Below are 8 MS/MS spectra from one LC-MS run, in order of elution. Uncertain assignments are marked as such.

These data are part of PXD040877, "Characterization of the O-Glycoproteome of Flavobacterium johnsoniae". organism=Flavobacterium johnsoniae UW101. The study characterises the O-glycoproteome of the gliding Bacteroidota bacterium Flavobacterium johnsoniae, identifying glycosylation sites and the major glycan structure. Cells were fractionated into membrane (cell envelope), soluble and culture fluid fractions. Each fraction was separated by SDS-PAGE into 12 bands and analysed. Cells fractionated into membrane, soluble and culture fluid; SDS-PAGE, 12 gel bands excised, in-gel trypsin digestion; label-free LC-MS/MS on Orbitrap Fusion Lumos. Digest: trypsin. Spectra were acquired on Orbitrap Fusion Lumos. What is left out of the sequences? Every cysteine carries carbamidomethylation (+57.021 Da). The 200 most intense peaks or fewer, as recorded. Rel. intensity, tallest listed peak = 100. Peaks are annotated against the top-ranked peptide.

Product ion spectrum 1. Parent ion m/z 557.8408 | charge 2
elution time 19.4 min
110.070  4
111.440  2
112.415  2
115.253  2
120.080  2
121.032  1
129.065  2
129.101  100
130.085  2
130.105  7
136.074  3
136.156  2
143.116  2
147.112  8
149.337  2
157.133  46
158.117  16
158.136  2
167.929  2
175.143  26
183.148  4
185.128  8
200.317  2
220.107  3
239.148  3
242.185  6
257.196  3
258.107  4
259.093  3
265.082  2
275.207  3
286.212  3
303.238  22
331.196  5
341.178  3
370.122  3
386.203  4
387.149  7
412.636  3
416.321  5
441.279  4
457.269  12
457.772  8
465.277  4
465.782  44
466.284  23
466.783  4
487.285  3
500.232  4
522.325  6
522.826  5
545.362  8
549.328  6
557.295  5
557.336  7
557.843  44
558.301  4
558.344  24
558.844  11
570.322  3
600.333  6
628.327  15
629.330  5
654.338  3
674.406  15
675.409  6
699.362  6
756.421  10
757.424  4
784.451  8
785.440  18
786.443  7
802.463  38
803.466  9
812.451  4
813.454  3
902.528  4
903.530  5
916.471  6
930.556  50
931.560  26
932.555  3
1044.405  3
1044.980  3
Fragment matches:
ion	m/z
y1 +K	147.112
y2 +K(me2)	303.238
y3 +I	416.321
y4 +E	545.362
y5 +E	674.406
y6 +Q	802.463
y7 +K	930.556
y7(2+)	465.782
y8(2+) +I	522.325
b2 +AI	185.128
b4 +KQ	441.279
b5 +E	570.322
b6 +E	699.362
b7 +I	812.451
y1-H2O	129.101
y1-NH3	130.085
y2-NH3	286.212
y6-H2O	784.451
y6-NH3	785.440
y7-NH3(2+)	457.269
b6-H2O(2+)	341.178
a2	157.133
precursor-NH3(2+)	549.328
precursor(2+)	557.843
int IK	242.185
int QE	258.107
int EE	259.093
int KQE	386.203
int QEE	387.149
int QEEI	500.232
y1-H2O 13C	130.105
a2 13C	158.136
y7-NH3(2+) 13C	457.772
y7(2+) 13C	466.284
y7(2+) 13C2	466.783
y8(2+) 13C	522.826
precursor(2+) 13C	558.344
precursor(2+) 13C2	558.844
y5 13C	675.409
y6-NH3 13C	786.443
y6 13C	803.466
b7 13C	813.454
y7 13C	931.560
y7 13C2	932.555
Likeliest peptide: AIKQEEIK(me2)K
How sure: weak
Could also be: AIKQEEIKK(me2) (very weak)

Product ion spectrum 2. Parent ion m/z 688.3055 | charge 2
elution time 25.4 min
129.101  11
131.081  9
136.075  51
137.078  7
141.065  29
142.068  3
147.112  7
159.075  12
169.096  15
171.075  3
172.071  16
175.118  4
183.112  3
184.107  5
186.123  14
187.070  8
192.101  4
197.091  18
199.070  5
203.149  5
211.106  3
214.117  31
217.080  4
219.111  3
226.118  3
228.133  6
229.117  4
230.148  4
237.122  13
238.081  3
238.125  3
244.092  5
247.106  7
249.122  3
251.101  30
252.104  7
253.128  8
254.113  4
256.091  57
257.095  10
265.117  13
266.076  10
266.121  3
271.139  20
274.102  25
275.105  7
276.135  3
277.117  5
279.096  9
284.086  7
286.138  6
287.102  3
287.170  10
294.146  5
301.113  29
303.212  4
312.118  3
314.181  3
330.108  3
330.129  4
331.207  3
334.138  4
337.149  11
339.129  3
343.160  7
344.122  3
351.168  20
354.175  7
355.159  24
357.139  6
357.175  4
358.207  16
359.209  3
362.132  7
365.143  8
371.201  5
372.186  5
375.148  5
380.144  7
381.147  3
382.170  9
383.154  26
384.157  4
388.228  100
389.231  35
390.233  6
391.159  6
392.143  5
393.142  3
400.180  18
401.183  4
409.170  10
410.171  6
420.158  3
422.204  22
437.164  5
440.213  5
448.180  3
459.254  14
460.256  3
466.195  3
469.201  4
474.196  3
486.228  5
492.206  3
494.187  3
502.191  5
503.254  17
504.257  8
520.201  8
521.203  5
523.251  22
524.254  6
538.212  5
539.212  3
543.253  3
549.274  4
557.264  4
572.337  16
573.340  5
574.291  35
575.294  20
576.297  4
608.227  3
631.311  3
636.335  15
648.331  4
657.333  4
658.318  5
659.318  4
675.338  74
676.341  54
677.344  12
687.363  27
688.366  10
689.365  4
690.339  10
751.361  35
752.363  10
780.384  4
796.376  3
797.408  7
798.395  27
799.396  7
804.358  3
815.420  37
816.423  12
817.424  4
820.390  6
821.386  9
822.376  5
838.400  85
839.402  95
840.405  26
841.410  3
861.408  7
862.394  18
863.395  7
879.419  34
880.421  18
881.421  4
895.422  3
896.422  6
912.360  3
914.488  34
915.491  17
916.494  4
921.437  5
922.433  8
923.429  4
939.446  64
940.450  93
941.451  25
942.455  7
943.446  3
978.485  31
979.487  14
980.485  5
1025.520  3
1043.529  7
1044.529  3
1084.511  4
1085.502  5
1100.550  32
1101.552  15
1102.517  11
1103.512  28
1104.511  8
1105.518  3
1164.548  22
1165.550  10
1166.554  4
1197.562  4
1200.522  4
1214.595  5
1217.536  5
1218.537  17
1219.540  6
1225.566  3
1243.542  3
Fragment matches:
ion	m/z
y1 +R(me2)	203.149
y2 +Q	331.207
y3 +G	388.228
y4 +D	503.254
y5 +A	574.291
y6 +T	675.338
y7 +Y	838.400
y8 +T	939.446
y9 +Y	1102.517
y10 +D	1217.536
b2 +GT	159.075
b3 +D	274.102
b4 +Y	437.164
b5 +T	538.212
y1-NH3	186.123
y2-NH3	314.181
y3-NH3	371.201
y4-NH3	486.228
y5-NH3	557.264
y6-H2O	657.333
y6-NH3	658.318
y7-H2O	820.390
y8-H2O	921.437
b2-H2O	141.065
b3-H2O	256.091
b5-H2O	520.201
a2	131.081
a4	409.170
int ADG	244.092
int DGQ	301.113
int TDY-H2O	362.132
int TDY	380.144
Imm-Y	136.075
Imm-Y 13C	137.078
b2-H2O 13C	142.068
b3-H2O 13C	257.095
b3 13C	275.105
int TDY 13C	381.147
y3 13C	389.231
y3 13C2	390.233
y4 13C	504.257
b5-H2O 13C	521.203
b5 13C	539.212
y5 13C	575.294
y5 13C2	576.297
y6-NH3 13C	659.318
y6 13C	676.341
y6 13C2	677.344
Likeliest peptide: GTDYTYTADGQR(me2)
How sure: strong
Could also be: none
Precursor error: -6.3 ppm
Matched intensity: 36%
Order taken from the database: G1-T2

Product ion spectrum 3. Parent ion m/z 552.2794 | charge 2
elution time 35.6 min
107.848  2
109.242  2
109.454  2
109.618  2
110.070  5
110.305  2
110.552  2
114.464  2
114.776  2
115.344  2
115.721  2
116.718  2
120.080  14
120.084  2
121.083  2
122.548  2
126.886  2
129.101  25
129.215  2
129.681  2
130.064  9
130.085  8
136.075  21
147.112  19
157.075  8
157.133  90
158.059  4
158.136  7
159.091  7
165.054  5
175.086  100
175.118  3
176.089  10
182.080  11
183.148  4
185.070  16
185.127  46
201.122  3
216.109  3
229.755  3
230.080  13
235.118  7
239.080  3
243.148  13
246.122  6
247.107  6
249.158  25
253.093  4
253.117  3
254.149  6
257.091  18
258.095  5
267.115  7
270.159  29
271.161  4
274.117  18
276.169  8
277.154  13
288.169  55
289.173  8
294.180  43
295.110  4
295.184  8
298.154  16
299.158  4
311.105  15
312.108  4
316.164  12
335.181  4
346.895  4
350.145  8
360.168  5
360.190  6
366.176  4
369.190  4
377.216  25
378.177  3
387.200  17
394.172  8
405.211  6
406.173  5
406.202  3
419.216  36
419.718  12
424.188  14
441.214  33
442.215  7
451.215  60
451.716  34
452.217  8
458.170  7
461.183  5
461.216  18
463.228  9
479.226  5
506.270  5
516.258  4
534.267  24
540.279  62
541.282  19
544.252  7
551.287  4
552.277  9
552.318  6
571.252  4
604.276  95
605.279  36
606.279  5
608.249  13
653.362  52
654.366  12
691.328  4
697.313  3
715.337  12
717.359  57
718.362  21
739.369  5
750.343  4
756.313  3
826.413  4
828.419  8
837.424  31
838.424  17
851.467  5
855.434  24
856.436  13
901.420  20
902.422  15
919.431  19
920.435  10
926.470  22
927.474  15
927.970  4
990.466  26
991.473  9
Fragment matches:
ion	m/z
y1 +K	147.112
y2 +F	294.180
y3 +M(ox)	441.214
y4 +Y	604.276
y5 +I	717.359
y6 +W(ox)	919.431
y7 +A	990.466
b2 +LA	185.127
b3 +W(ox)	387.200
y1-H2O	129.101
y1-NH3	130.085
y2-H2O	276.169
y2-NH3	277.154
y3-CH4SO	377.216
y3-NH3	424.188
y4-CH4SO	540.279
y5-CH4SO	653.362
y6-CH4SO	855.434
y7-CH4SO	926.470
b3-H2O	369.190
a2	157.133
precursor(2+)	552.277
int YM(ox)F	458.170
int W(ox)IY	479.226
int IYM(ox)F	571.252
Imm-F	120.080
Imm-Y	136.075
Imm-W	159.091
Imm-F 13C	121.083
a2 13C	158.136
y2 13C	295.184
y3 13C	442.215
y4-CH4SO 13C	541.282
y4 13C	605.279
y4 13C2	606.279
y5-CH4SO 13C	654.366
y5 13C	718.362
y6-CH4SO 13C	856.436
y6 13C	920.435
y7-CH4SO 13C	927.474
y7 13C	991.473
Likeliest peptide: LAW(ox)IYM(ox)FK
How sure: strong
Could also be: none
Precursor error: -7.1 ppm
Matched intensity: 50%
Order taken from the database: none

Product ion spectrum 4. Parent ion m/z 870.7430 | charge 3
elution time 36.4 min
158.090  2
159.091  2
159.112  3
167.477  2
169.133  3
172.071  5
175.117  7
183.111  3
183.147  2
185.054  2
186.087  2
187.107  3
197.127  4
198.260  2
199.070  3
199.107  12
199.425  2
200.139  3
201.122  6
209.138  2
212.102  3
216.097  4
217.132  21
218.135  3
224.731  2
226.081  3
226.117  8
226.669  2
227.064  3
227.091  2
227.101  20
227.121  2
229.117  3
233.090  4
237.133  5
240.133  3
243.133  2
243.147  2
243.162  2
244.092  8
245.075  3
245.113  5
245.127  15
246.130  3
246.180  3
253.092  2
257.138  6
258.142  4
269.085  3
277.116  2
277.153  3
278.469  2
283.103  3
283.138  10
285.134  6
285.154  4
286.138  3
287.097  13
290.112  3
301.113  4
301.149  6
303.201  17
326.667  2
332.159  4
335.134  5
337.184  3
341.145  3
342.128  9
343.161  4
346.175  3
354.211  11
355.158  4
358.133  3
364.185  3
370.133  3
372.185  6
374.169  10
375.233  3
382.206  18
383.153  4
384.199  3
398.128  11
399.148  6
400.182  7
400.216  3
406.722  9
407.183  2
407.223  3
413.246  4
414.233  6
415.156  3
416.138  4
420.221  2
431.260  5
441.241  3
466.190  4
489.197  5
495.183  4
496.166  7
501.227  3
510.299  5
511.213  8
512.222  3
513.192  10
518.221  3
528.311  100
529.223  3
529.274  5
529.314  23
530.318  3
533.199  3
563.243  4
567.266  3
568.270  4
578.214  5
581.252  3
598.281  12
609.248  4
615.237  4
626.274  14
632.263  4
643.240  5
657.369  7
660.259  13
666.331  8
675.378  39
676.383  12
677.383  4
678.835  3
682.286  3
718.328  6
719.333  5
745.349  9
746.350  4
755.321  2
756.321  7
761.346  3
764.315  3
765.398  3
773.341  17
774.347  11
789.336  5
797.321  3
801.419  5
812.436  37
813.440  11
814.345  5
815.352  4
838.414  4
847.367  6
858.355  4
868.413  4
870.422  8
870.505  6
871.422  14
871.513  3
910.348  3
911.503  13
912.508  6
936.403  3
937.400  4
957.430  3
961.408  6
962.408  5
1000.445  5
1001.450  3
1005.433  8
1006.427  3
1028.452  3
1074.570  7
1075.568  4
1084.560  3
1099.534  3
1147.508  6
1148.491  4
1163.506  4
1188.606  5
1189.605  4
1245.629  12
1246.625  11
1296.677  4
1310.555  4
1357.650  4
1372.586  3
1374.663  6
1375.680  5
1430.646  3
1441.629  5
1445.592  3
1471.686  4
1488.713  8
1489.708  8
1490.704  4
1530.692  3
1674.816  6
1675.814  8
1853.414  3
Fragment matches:
ion	m/z
y2 +VK	246.180
y3 +G	303.201
y4 +Q	431.260
y5 +P	528.311
y6 +F	675.378
y7 +H	812.436
y7(2+)	406.722
y8 +V	911.503
y9 +Y	1074.570
y10 +N	1188.606
y11 +G	1245.629
y12 +E	1374.663
y13 +N	1488.713
y15 +SV	1674.816
y20(3+)	746.350
b2 +FP	245.127
b3 +E	374.169
b4 +N(deam)	489.197
b6 +GN	660.259
b7 +I	773.341
b8 +Y	936.403
y4-H2O	413.246
y4-NH3	414.233
y9-NH3(2+)	529.274
y12-NH3	1357.650
y12-H2O(2+)	678.835
y13-NH3	1471.686
b7-NH3	756.321
b9-H2O	1005.433
a2	217.132
a3	346.175
a6	632.263
a7	745.349
int QG-CO	158.090
int SV-CO	159.112
int GN	172.071
int QG	186.087
int SV	187.107
int PE-CO	199.107
int VH-CO	209.138
int NE-CO	216.097
int NE-H2O	226.081
int PQ	226.117
int EN(deam)-H2O	227.064
int PE	227.101
int VH	237.133
int NE	244.092
int EN(deam)	245.075
int HF-CO	257.138
int IY	277.153
int NEG-H2O	283.103
int PQG	283.138
int HF	285.134
int GNI	285.154
int N(deam)GN	287.097
int NEG	301.113
int SVN	301.149
int GNY	335.134
int PEN(deam)	342.128
int VNE	343.161
int IYS	364.185
int PQGV	382.206
int VHF	384.199
int PEN(deam)G	399.148
int N(deam)GNI	400.182
int NEGN	415.156
int EN(deam)GN	416.138
int PEN(deam)GN	513.192
int PEN(deam)GNI	626.274
a2 13C	218.135
b2 13C	246.130
y7(2+) 13C	407.223
y5 13C	529.314
y5 13C2	530.318
y6 13C	676.383
y6 13C2	677.383
b7 13C	774.347
y7 13C	813.440
y8 13C	912.508
b8 13C	937.400
b9-H2O 13C	1006.427
y9 13C	1075.568
y10 13C	1189.605
y11 13C	1246.625
y13 13C	1489.708
y13 13C2	1490.704
y15 13C	1675.814
Likeliest peptide: FPEN(deam)GNIYSVNEGNYVHFPQGVK
How sure: very strong
Could also be: none
Precursor error: -4.4 ppm
Matched intensity: 63%
Order taken from the database: F1-P2, G5-N6, S9-V10, V22-K23

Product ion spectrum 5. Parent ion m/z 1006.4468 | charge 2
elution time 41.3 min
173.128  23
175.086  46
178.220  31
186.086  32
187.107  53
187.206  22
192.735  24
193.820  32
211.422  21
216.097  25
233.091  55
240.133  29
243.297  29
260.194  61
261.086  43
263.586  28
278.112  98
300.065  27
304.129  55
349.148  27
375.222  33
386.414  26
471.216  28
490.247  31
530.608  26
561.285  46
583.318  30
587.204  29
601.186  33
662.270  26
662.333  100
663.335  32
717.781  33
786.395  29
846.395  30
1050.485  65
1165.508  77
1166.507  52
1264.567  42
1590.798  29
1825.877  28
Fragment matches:
ion	m/z
y2 +LK	260.194
y3 +D	375.222
y4 +D	490.247
y5 +A	561.285
y6 +T	662.333
y8 +WW(ox)	1050.485
y9 +D	1165.508
y10 +V	1264.567
b2 +YN	278.112
b3 +A	349.148
y7-H2O	846.395
b2-NH3	261.086
int NA	186.086
int W(ox)T	304.129
y6 13C	663.335
y9 13C	1166.507
Likeliest peptide: YNADGNLVDWW(ox)TADDLK
How sure: weak
Could also be: YNADGNLVDW(ox)WTADDLK (very weak)

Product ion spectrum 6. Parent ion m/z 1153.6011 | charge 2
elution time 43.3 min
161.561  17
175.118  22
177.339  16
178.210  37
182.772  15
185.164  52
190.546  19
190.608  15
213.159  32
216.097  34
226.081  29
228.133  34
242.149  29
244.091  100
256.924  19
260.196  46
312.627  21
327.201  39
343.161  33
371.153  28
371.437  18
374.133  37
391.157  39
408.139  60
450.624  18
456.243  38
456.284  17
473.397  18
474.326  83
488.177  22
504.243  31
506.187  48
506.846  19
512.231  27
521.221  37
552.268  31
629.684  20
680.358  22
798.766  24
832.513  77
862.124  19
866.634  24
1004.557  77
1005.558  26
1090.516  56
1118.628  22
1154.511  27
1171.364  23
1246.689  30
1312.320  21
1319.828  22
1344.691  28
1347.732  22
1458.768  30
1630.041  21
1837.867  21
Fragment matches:
ion	m/z
y2 +IK	260.196
y4 +TI	474.326
y8	832.513
y10 +GN(deam)	1004.557
y12 +EL	1246.689
y13 +T	1347.732
b2 +LV	213.159
b3 +N	327.201
b4 +E	456.243
y14-NH3	1458.768
a2	185.164
int VNE	343.161
int NEF	391.157
int FDIQ	504.243
int NEFD	506.187
y10 13C	1005.558
Likeliest peptide: LVNEFDIQTELGN(deam)GTTVTIIK
How sure: strong
Could also be: none
Precursor error: -7.7 ppm
Matched intensity: 39%
Order taken from the database: L1-V2, F5-Q8, E10-L11, G12-N13, G14-V17, T18-I19, I20-K21

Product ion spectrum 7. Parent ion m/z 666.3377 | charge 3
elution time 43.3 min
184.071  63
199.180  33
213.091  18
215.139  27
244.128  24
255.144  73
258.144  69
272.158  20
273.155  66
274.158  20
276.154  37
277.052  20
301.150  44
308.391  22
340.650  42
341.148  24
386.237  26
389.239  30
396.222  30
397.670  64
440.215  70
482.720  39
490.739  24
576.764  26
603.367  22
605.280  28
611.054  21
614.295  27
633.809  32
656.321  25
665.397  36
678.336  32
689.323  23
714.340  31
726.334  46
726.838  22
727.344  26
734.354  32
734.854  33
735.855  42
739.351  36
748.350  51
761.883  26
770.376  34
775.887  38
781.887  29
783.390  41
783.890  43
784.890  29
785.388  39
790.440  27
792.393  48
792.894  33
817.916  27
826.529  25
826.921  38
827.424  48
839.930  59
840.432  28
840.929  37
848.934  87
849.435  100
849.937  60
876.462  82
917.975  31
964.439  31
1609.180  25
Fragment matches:
ion	m/z
y2 +EK	276.154
y3 +L	389.239
y5 +TL	603.367
y8 +SGE	876.462
y13(2+)	735.855
y14(2+) +I	792.393
y15(2+) +L	848.934
b4	301.150
y2-H2O	258.144
y14-H2O(2+)	783.390
y15-H2O(2+)	839.930
y17-H2O(2+)	917.975
b3-H2O	184.071
b5-H2O	396.222
a4	273.155
int SGV	244.128
a4 13C	274.158
y14-H2O(2+) 13C	783.890
y14(2+) 13C	792.894
y15-H2O(2+) 13C	840.432
y15-H2O(2+) 13C2	840.929
y15(2+) 13C	849.435
y15(2+) 13C2	849.937
Likeliest peptide: GSGVLIDNLTISGETLLEK with a calcium ion in place of two protons (+37.947 Da); the site is not settled
How sure: weak
Could also be: none

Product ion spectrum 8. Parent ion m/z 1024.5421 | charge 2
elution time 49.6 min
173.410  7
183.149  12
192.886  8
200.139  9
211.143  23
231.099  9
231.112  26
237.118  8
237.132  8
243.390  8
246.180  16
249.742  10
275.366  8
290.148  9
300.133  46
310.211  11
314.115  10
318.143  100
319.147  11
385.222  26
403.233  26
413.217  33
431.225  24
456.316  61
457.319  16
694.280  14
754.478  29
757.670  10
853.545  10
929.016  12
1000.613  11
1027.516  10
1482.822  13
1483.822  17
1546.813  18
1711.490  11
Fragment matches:
ion	m/z
y2 +VK	246.180
y4 +PL	456.316
y7 +ANL	754.478
y8 +V	853.545
y9 +F	1000.613
y14	1546.813
b2 +(+26)-FG	231.112
b3 +S	318.143
b4 +I	431.225
y14-CH4SO	1482.822
b3-H2O	300.133
b4-H2O	413.217
a3	290.148
a4	403.233
int LP-CO	183.149
int LP	211.143
int PLV	310.211
int PSM(ox)TNF	694.280
b3 13C	319.147
y4 13C	457.319
y14-CH4SO 13C	1483.822
Likeliest peptide: (+26)-FGSIAPSM(ox)TNFVANLPLVK
How sure: strong
Could also be: none
Precursor error: -5.7 ppm
Matched intensity: 77%
Order taken from the database: F1-G2, P6-N10, A13-L15, P16-L17, V18-K19